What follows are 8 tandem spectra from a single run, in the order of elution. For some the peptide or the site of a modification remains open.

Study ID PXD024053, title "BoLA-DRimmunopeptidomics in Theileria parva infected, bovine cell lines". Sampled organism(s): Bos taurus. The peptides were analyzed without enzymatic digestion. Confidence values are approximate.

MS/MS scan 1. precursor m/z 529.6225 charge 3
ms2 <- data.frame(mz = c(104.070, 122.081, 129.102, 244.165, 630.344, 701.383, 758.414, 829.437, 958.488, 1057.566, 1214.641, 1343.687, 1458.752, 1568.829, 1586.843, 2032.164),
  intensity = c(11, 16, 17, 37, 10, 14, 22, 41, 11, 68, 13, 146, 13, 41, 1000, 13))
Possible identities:
1. RKVSSAEGAAKEEPK, 0.90
PTMs: none; Molecular formula: C66H115N21O24; Monoisotopic mass: 1585.8424 Da; Intensity explained: 89%; Neutral mass: 1585.846 Da
Peaks accounted for: y1-H2O at 129.102, y2 at 244.165, y5 at 630.344, y6 at 701.383, b7 at 758.414, y8 at 829.437, y9 at 958.488, b12 at 1214.641, b13 at 1343.687, prec at 1586.843

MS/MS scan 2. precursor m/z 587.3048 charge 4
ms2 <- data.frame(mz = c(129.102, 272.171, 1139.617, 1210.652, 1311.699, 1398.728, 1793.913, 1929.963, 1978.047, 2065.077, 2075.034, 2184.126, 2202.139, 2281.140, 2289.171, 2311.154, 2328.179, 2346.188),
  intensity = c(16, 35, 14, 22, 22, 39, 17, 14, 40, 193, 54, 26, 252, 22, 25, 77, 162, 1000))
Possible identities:
1. GSHSLRYFSTAVSRPGLEEPR, 0.90
PTMs: none; Molecular formula: C102H160N32O32; Monoisotopic mass: 2345.1876 Da; Intensity explained: 85%; Neutral mass: 2345.190 Da
Peaks accounted for: y2 at 272.171, y10 at 1139.617, y11 at 1210.652, y12 at 1311.699, y13 at 1398.728, y17 at 1978.047, y18 at 2065.077, b19 at 2075.034, y19-H2O at 2184.126, y19 at 2202.139, y20 at 2289.171, prec at 2346.188

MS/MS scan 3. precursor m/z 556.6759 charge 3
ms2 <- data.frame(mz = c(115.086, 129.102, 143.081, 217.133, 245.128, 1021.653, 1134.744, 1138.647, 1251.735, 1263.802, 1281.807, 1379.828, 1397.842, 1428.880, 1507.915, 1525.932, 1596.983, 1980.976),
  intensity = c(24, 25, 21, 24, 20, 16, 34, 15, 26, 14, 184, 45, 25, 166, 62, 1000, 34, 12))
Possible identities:
1. AAPFFIVRHQLLKK, 0.90
PTMs: none; Molecular formula: C81H130N22O16; Monoisotopic mass: 1667.0035 Da; Intensity explained: 89%; Neutral mass: 1667.006 Da
Peaks accounted for: a2 at 115.086, y1-H2O at 129.102, b2 at 143.081, internal-PF-CO at 217.133, internal-PF at 245.128, y8 at 1021.653, y9 at 1134.744, y10 at 1281.807, y11 at 1428.880, y12 at 1525.932, y13 at 1596.983

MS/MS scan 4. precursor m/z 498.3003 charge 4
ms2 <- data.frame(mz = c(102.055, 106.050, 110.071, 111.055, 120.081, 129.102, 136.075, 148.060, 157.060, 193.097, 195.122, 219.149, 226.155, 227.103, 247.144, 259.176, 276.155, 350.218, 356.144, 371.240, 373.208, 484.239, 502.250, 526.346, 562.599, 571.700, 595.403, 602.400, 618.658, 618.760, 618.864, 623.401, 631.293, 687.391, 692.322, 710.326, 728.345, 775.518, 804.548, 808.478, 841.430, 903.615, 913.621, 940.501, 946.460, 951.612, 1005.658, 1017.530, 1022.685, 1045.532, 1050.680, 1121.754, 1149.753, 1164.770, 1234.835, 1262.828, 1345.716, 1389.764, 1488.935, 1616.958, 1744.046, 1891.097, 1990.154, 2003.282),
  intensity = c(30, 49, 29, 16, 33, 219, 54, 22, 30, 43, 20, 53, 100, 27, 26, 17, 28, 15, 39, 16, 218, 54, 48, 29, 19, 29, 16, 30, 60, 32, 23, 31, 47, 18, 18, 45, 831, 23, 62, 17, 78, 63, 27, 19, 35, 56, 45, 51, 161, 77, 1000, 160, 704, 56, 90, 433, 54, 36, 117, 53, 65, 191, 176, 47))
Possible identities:
1. VFKKVVVLHVLPEEPKE, 0.99
PTMs: none; Molecular formula: C95H156N22O24; Monoisotopic mass: 1989.1663 Da; Intensity explained: 75%; Neutral mass: 1989.172 Da
Peaks accounted for: immonium E at 102.055, immonium H at 110.071, immonium F at 120.081, y1 at 148.060, a2 at 219.149, internal-PK at 226.155, internal-PE at 227.103, b2 at 247.144, y2 at 276.155, internal-VLH at 350.218, internal-PEE at 356.144, y3 at 373.208, y4-H2O at 484.239, y4 at 502.250, b5 at 602.400, b11-NH3^2 at 623.401, y5 at 631.293, y6 at 728.345, y14^2 at 808.478, y7 at 841.430, b8 at 913.621, y8 at 940.501, a9 at 1022.685, b9 at 1050.680, a10 at 1121.754, b10 at 1149.753, a11 at 1234.835, b11 at 1262.828, b13 at 1488.935, y15 at 1744.046, y16 at 1891.097

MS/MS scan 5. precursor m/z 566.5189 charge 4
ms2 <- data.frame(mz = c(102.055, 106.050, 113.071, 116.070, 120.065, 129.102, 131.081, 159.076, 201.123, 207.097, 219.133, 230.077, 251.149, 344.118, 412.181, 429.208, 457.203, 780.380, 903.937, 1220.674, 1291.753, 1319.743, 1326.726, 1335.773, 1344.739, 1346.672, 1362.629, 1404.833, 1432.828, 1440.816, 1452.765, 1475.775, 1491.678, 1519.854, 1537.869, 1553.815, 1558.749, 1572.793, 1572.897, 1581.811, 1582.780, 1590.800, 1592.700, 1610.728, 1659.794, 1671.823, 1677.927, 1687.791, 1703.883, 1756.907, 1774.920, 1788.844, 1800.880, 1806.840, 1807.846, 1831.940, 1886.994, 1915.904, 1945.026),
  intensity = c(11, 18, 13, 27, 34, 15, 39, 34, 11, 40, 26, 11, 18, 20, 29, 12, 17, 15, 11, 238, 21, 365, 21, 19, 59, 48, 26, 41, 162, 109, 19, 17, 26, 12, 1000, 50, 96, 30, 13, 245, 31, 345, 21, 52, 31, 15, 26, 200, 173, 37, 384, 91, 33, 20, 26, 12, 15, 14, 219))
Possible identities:
1. GGNDLPVWEYAHRHGIPDET, 0.60
Neutral mass: 2262.046 Da
Peaks accounted for: y1-H2O at 102.055, y1 at 120.065, b4 at 344.118, a5 at 429.208, b5 at 457.203, y13 at 1610.728, y15-H2O at 1788.844, y15 at 1806.840, y15 isotope at 1807.846
Further peaks fit a co-eluting peptide: IHSKPPREQLGTMDIAIGLTS, charge 4, m/z 566.81; its peaks: y1 at 106.050, y2 at 207.097, b2 at 251.149, b12 at 1344.739, b13 at 1475.775, b14 at 1590.800, b15 at 1703.883, b16 at 1774.920, b18 at 1945.026

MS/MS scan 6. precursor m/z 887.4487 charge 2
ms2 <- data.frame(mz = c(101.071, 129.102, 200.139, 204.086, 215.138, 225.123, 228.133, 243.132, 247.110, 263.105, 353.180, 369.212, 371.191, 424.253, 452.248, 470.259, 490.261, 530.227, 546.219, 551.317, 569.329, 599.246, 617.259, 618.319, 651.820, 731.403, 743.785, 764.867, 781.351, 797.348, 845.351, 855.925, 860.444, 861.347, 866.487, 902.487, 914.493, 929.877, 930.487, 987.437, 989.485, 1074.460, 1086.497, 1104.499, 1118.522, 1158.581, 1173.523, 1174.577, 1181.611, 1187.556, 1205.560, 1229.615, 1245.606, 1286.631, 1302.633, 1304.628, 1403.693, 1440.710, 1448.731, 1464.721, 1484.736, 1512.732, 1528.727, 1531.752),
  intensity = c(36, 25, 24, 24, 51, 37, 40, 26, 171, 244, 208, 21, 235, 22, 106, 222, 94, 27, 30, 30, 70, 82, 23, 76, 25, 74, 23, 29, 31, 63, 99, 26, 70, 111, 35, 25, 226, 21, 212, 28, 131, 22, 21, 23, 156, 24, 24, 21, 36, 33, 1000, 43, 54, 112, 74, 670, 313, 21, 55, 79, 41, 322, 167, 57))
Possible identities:
1. EIQVVSEEELQRDSL, 0.99
PTMs: none; Molecular formula: C74H124N20O30; Monoisotopic mass: 1772.8792 Da; Intensity explained: 58%; Organism: Bos taurus; Neutral mass: 1772.883 Da
Peaks accounted for: immonium Q at 101.071, internal-QV-CO at 200.139, a2 at 215.138, b2-H2O at 225.123, internal-QV at 228.133, b2 at 243.132, b3-H2O at 353.180, b3 at 371.191, b4-H2O at 452.248, b4 at 470.259, y4 at 490.261, b5-H2O at 551.317, b5 at 569.329, y5 at 618.319, y6 at 731.403, y7 at 860.444, y8 at 989.485, y9 at 1118.522, y10-H2O at 1187.556, y10 at 1205.560, y11 at 1304.628, y12 at 1403.693, y13 at 1531.752

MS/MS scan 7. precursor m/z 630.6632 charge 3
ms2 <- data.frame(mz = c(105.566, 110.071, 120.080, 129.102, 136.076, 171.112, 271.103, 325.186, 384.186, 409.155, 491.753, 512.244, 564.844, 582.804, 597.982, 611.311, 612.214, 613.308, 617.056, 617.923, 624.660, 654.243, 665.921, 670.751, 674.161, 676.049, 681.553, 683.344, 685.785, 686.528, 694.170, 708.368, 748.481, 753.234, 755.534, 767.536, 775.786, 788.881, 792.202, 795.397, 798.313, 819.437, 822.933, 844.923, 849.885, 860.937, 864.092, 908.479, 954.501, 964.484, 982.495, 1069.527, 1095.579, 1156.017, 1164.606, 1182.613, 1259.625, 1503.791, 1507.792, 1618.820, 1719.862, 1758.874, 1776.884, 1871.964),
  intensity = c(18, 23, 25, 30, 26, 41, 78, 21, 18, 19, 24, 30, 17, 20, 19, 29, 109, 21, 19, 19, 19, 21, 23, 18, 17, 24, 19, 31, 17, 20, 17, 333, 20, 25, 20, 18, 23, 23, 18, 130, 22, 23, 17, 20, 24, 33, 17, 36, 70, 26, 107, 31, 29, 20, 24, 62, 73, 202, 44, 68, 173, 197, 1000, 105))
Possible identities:
1. IGTDYRLYLSPVQIHD, 0.99
PTMs: none; Molecular formula: C86H132N22O26; Monoisotopic mass: 1888.9683 Da; Intensity explained: 73%; Organism: Bos taurus; Neutral mass: 1888.968 Da
Peaks accounted for: immonium H at 110.071, immonium Y at 136.076, b2 at 171.112, y2 at 271.103, internal-PVQ at 325.186, y3 at 384.186, b8^2 at 491.753, y4 at 512.244, b10-H2O^2 at 582.804, y5 at 611.311, prec-H2O^3 at 624.660, y6 at 708.368, y7 at 795.397, b7 at 819.437, y8 at 908.479, a8 at 954.501, b8-H2O at 964.484, b8 at 982.495, b9 at 1095.579, b10-H2O at 1164.606, b10 at 1182.613, y12 at 1503.791, y13 at 1618.820, y14 at 1719.862, y15-H2O at 1758.874, y15 at 1776.884

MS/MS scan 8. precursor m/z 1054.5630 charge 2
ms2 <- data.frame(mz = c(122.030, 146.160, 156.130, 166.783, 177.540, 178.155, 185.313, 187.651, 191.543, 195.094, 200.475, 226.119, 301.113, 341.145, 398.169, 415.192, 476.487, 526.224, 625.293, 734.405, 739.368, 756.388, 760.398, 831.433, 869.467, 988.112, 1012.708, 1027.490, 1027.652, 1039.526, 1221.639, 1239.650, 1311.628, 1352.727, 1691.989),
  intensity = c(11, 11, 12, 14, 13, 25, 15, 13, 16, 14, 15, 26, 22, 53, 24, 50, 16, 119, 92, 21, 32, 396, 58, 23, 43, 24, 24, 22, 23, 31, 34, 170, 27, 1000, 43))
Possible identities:
1. (pyro)-QPLGPGNLAAHTVLPQDGQVL, 0.90
PTMs: cyclisation to pyroglutamate on the N-terminus; Molecular formula: C94H150N26O29; Monoisotopic mass: 2107.1062 Da; Intensity explained: 84%; Organism: Bos taurus; Neutral mass: 2107.111 Da
Peaks accounted for: internal-PQ at 226.119, internal-QDG at 301.113, internal-PQD at 341.145, internal-PQDG at 398.169, internal-PQDGQ at 526.224, internal-PQDGQV at 625.293, y7-NH3 at 739.368, y7 at 756.388, b8 at 760.398, b9 at 831.433, y8 at 869.467, b11 at 1039.526, b13-H2O at 1221.639, b13 at 1239.650, b14 at 1352.727